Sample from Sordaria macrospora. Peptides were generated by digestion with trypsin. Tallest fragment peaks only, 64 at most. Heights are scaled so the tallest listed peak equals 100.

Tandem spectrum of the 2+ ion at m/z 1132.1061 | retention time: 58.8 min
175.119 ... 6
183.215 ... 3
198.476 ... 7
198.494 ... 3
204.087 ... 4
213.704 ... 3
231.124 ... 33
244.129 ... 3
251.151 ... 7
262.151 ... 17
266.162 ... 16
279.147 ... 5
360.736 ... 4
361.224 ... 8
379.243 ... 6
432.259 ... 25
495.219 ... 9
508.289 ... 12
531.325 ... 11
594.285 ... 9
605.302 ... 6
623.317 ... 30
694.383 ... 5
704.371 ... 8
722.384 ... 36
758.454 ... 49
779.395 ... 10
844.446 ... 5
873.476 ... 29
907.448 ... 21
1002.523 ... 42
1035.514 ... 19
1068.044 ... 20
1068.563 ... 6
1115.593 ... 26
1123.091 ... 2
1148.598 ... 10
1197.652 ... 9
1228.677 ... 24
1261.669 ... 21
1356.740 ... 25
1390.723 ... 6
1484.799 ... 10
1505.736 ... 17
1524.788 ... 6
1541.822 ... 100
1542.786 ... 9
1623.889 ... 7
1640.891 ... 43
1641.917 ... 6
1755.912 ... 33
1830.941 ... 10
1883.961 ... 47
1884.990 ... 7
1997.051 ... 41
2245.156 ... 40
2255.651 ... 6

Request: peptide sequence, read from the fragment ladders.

The precursor at m/z 1132.1061, charge 2+, has a neutral mass of 2262.198 Da.

We read the y series from the C-terminus, starting from water plus a proton (19.018):
y1 175.119: +156.101 = R
y2 262.151: +87.032 = S
y3 361.224: +99.073 = V
y4 432.259: +71.035 = A
y5 531.325: +99.066 = V
y7 758.454: +227.129 = a gap consistent with A + R, or L/I + N, or Q + V
y8 873.476: +115.022 = D
y9 1002.523: +129.047 = E
y10 1115.593: +113.070 = L/I
y11 1228.677: +113.084 = L/I
y12 1356.740: +128.063 = Q
y13 1484.799: +128.059 = Q
y14 1541.822: +57.023 = G
y15 1640.891: +99.069 = V
y16 1755.912: +115.021 = D
Subtract the last y ion from the whole peptide (MH+): 507.29 = a gap (residues unknown)

b-ion series, N-terminus onward, starting at 1.007 (a proton):
b2 266.162: +265.155 = a gap consistent with H + K
b3 379.243: +113.081 = L/I
b4 508.289: +129.046 = E
b5 623.317: +115.028 = D
b6 722.384: +99.067 = V
b7 779.395: +57.011 = G
b8 907.448: +128.053 = Q
b9 1035.514: +128.066 = Q
b10 1148.598: +113.084 = L/I
b11 1261.669: +113.071 = L/I
b12 1390.723: +129.054 = E
b13 1505.736: +115.013 = D

Reading, N- to C-terminus: [gap 265.155]LEDVGQQLLED[gap 227.129]VAVSR (unresolved stretches are given as masses). Read L as L or I.

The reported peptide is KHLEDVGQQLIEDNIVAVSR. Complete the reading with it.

KH weighs 265.154, for the gap of 265.155.
NI weighs 227.127, for the gap of 227.129.
The peptide's calculated mass is 2262.197 Da.

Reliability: confident, 99%
Assigned peaks: y1 = 175.119, HL internal = 251.151, y2 = 262.151, b2 = 266.162, y3 = 361.224, b3 = 379.243, y4 = 432.259, HLED internal = 495.219, b4 = 508.289, y5 = 531.325, b5-H2O = 605.302, b5 = 623.317, a6 = 694.383, b6-H2O = 704.371, b6 = 722.384, y7 = 758.454, b7 = 779.395, y8 = 873.476, b8 = 907.448, y9 = 1002.523, b9 = 1035.514, y19++ = 1068.044, y10 = 1115.593, parent-H2O++ = 1123.091, b10 = 1148.598, y11 = 1228.677, b11 = 1261.669, y12 = 1356.740, b12 = 1390.723, y13 = 1484.799, b13 = 1505.736, y14-NH3 = 1524.788, y14 = 1541.822, y15-NH3 = 1623.889, y15 = 1640.891, y16 = 1755.912, y17 = 1884.990